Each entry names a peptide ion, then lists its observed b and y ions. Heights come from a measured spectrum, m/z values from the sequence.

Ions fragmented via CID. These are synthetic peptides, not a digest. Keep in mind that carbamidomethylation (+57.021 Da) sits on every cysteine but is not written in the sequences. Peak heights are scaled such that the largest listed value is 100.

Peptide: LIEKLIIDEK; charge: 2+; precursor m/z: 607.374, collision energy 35
227.175 (int. 10) b2
276.155 (int. 39) y2
356.218 (int. 5) b3
391.182 (int. 13) y3
429.768 (int. 2) y7^2
484.313 (int. 7) b4
494.290 (int. 14) y8^2
504.266 (int. 16) y4
550.832 (int. 14) y9^2
597.397 (int. 15) b5
617.350 (int. 18) y5
710.481 (int. 18) b6
730.435 (int. 34) y6
823.565 (int. 17) b7
858.529 (int. 20) y7
938.592 (int. 100) b8
987.572 (int. 44) y8
1067.635 (int. 8) b9

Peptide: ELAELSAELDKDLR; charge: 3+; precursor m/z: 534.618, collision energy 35
175.119 (int. 4) y1
202.119 (int. 1) y3^2
243.134 (int. 2) b2
288.203 (int. 4) y2
314.171 (int. 6) b3
323.680 (int. 2) y5^2
380.222 (int. 3) y6^2
403.230 (int. 1) y3
443.214 (int. 1) b4
444.743 (int. 3) y7^2
480.261 (int. 33) y8^2
523.777 (int. 71) y9^2
580.320 (int. 100) y10^2
643.330 (int. 9) b6
644.841 (int. 48) y11^2
646.352 (int. 8) y5
657.825 (int. 7) b12^2
680.359 (int. 34) y12^2
714.367 (int. 3) b7

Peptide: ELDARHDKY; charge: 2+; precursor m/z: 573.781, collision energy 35
182.081 (int. 6) y1
243.134 (int. 2) b2
281.635 (int. 3) y4^2
293.153 (int. 3) b5^2
310.176 (int. 9) y2
358.161 (int. 2) b3
395.204 (int. 8) y6^2
419.196 (int. 10) b7^2
425.203 (int. 13) y3
429.198 (int. 2) b4
452.717 (int. 7) y7^2
483.244 (int. 100) b8^2
509.259 (int. 8) y8^2
562.262 (int. 4) y4
585.299 (int. 2) b5
718.363 (int. 2) y5
722.358 (int. 4) b6
789.400 (int. 6) y6
837.385 (int. 11) b7
904.427 (int. 4) y7
965.480 (int. 7) b8
1017.511 (int. 4) y8

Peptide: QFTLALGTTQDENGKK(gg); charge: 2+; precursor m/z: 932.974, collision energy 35
261.156 (int. 3) y1
276.134 (int. 1) b2
377.182 (int. 2) b3
389.251 (int. 8) y2
446.272 (int. 18) y3
490.266 (int. 3) b4
517.249 (int. 3) y8^2
560.315 (int. 21) y4
561.303 (int. 11) b5
596.284 (int. 2) y10^2
674.387 (int. 13) b6
688.344 (int. 20) y12^2
689.358 (int. 30) y5
731.409 (int. 10) b7
744.886 (int. 8) y13^2
795.410 (int. 24) y14^2
802.899 (int. 6) b15^2
804.385 (int. 26) y6
832.456 (int. 8) b8
868.944 (int. 14) y15^2
932.443 (int. 1) y7
1033.491 (int. 25) y8
1061.563 (int. 3) b10
1134.539 (int. 22) y9
1176.589 (int. 12) b11
1191.560 (int. 100) y10
1304.644 (int. 38) y11
1305.632 (int. 34) b12
1375.681 (int. 21) y12
1419.675 (int. 4) b13
1476.697 (int. 2) b14
1488.765 (int. 5) y13
1589.813 (int. 2) y14
1604.792 (int. 10) b15

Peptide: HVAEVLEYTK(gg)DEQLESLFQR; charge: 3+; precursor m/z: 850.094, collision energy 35
237.135 (int. 2) b2
268.645 (int. 2) b5^2
282.169 (int. 2) y4^2
303.178 (int. 12) y2
308.172 (int. 2) b3
325.187 (int. 2) b6^2
389.708 (int. 4) b7^2
390.206 (int. 7) y6^2
437.214 (int. 11) b4
446.748 (int. 3) y7^2
450.246 (int. 47) y3
471.240 (int. 4) b8^2
510.777 (int. 4) y8^2
521.764 (int. 5) b9^2
536.283 (int. 18) b5
563.330 (int. 22) y4
575.299 (int. 4) y9^2
632.812 (int. 10) y10^2
642.833 (int. 6) b10^2
649.367 (int. 19) b6
650.362 (int. 91) y5
700.346 (int. 22) b11^2
753.881 (int. 20) y11^2
764.868 (int. 24) b12^2
778.409 (int. 66) b7
779.405 (int. 100) y6
804.405 (int. 37) y12^2
828.897 (int. 50) b13^2
885.936 (int. 25) y13^2
892.489 (int. 46) y7
941.473 (int. 57) b8
950.458 (int. 25) y14^2
993.476 (int. 15) b16^2
1007.000 (int. 39) y15^2
1020.547 (int. 24) y8
1042.520 (int. 30) b9
1050.018 (int. 17) b17^2
1056.534 (int. 18) y16^2
1121.055 (int. 36) y17^2
1123.552 (int. 13) b18^2
1149.590 (int. 25) y9
1156.574 (int. 87) y18^2
1187.582 (int. 13) b19^2
1206.108 (int. 19) y19^2
1264.617 (int. 29) y10
1284.658 (int. 3) b10
1399.685 (int. 8) b11
1506.755 (int. 5) y11
1528.728 (int. 1) b12
1607.802 (int. 3) y12
1770.866 (int. 2) y13

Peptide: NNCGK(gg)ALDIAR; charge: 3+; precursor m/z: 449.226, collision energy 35
175.119 (int. 4) y1
229.093 (int. 10) b2
237.637 (int. 2) y4^2
246.156 (int. 13) y2
294.179 (int. 12) y5^2
329.698 (int. 9) y6^2
344.645 (int. 12) b5^2
359.240 (int. 26) y3
380.164 (int. 13) b6^2
389.124 (int. 9) b3
436.706 (int. 61) b7^2
474.267 (int. 100) y4
479.277 (int. 20) y8^2
494.219 (int. 20) b8^2
550.761 (int. 14) b9^2
559.293 (int. 26) y9^2
586.280 (int. 2) b10^2
587.351 (int. 32) y5
616.314 (int. 19) y10^2
658.388 (int. 19) y6
688.283 (int. 6) b5
759.320 (int. 7) b6

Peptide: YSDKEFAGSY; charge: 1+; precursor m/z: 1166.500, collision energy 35
366.130 (int. 2) b3
494.225 (int. 13) b4
544.240 (int. 2) y5
623.267 (int. 44) b5
673.283 (int. 3) y6
770.336 (int. 49) b6
801.378 (int. 19) y7
841.373 (int. 100) b7
898.394 (int. 42) b8
916.405 (int. 14) y8
985.426 (int. 83) b9
1003.437 (int. 11) y9

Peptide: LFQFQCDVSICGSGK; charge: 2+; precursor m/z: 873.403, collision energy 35
261.160 (int. 3) b2
291.166 (int. 2) y3
348.188 (int. 9) y4
389.218 (int. 17) b3
404.205 (int. 4) y8^2
508.218 (int. 56) y5
536.287 (int. 11) b4
541.734 (int. 1) y10^2
605.763 (int. 4) y11^2
621.302 (int. 21) y6
664.345 (int. 15) b5
679.297 (int. 5) y12^2
708.334 (int. 100) y7
743.327 (int. 42) y13^2
807.403 (int. 28) y8
816.861 (int. 12) y14^2
824.376 (int. 16) b6
922.430 (int. 31) y9
939.403 (int. 10) b7
1038.471 (int. 45) b8
1082.460 (int. 71) y10
1125.503 (int. 9) b9
1210.519 (int. 40) y11
1238.587 (int. 12) b10
1357.588 (int. 52) y12
1398.618 (int. 9) b11
1455.640 (int. 3) b12
1485.646 (int. 7) y13
1542.672 (int. 7) b13
1599.693 (int. 4) b14

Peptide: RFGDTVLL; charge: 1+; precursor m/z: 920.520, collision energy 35
304.177 (int. 3) b2
344.254 (int. 2) y3
361.198 (int. 6) b3
445.302 (int. 3) y4
476.225 (int. 100) b4
560.329 (int. 7) y5
577.273 (int. 6) b5
617.350 (int. 4) y6
676.341 (int. 5) b6
764.419 (int. 1) y7
789.425 (int. 20) b7

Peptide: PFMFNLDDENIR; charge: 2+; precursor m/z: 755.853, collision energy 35
245.128 (int. 33) b2
288.203 (int. 7) y2
376.169 (int. 44) b3
381.175 (int. 3) y6^2
402.246 (int. 18) y3
494.738 (int. 17) y8^2
523.237 (int. 18) b4
531.289 (int. 55) y4
568.273 (int. 14) y9^2
633.793 (int. 12) y10^2
637.280 (int. 17) b5
646.315 (int. 62) y5
707.327 (int. 15) y11^2
750.364 (int. 5) b6
761.342 (int. 25) y6
865.391 (int. 26) b7
874.427 (int. 56) y7
980.418 (int. 21) b8
988.469 (int. 92) y8
1109.461 (int. 4) b9
1135.538 (int. 100) y9
1223.504 (int. 4) b10
1266.578 (int. 79) y10
1336.588 (int. 10) b11
1413.647 (int. 6) y11

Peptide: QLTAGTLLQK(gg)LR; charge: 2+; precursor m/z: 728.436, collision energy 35
242.150 (int. 7) b2
288.203 (int. 19) y2
343.198 (int. 5) b3
414.235 (int. 6) b4
442.787 (int. 6) y6^2
471.256 (int. 3) b5
493.311 (int. 3) y7^2
521.822 (int. 15) y8^2
530.341 (int. 52) y3
557.341 (int. 21) y9^2
572.304 (int. 5) b6
584.838 (int. 2) b10^2
607.864 (int. 93) y10^2
641.380 (int. 12) b11^2
658.399 (int. 100) y4
664.406 (int. 17) y11^2
685.388 (int. 24) b7
771.484 (int. 88) y5
798.472 (int. 9) b8
884.568 (int. 56) y6
926.531 (int. 8) b9
985.615 (int. 23) y7
1042.637 (int. 55) y8
1113.674 (int. 22) y9
1168.668 (int. 6) b10
1214.722 (int. 41) y10
1281.753 (int. 15) b11
1327.806 (int. 3) y11

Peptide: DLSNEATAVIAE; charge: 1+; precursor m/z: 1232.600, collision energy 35
559.236 (int. 2) b5
603.335 (int. 2) y6
630.273 (int. 3) b6
674.372 (int. 1) y7
731.321 (int. 4) b7
802.358 (int. 20) b8
803.415 (int. 2) y8
901.426 (int. 85) b9
1014.510 (int. 100) b10
1085.547 (int. 69) b11

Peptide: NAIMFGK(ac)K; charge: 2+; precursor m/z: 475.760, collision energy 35
147.113 (int. 3) y1
186.087 (int. 16) b2
261.158 (int. 1) y4^2
299.171 (int. 59) b3
317.218 (int. 3) y2
374.240 (int. 12) y3
383.220 (int. 8) y6^2
402.707 (int. 2) b7^2
418.739 (int. 11) y7^2
430.212 (int. 14) b4
521.308 (int. 29) y4
577.280 (int. 6) b5
634.302 (int. 1) b6
652.349 (int. 100) y5
765.433 (int. 54) y6
804.407 (int. 8) b7
836.470 (int. 1) y7

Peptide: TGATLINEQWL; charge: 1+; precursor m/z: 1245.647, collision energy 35
444.245 (int. 2) b5
446.240 (int. 2) y3
557.329 (int. 8) b6
671.372 (int. 9) b7
689.325 (int. 13) y5
800.415 (int. 15) b8
802.409 (int. 8) y6
915.493 (int. 5) y7
928.473 (int. 38) b9
1016.541 (int. 6) y8
1087.578 (int. 2) y9
1114.553 (int. 100) b10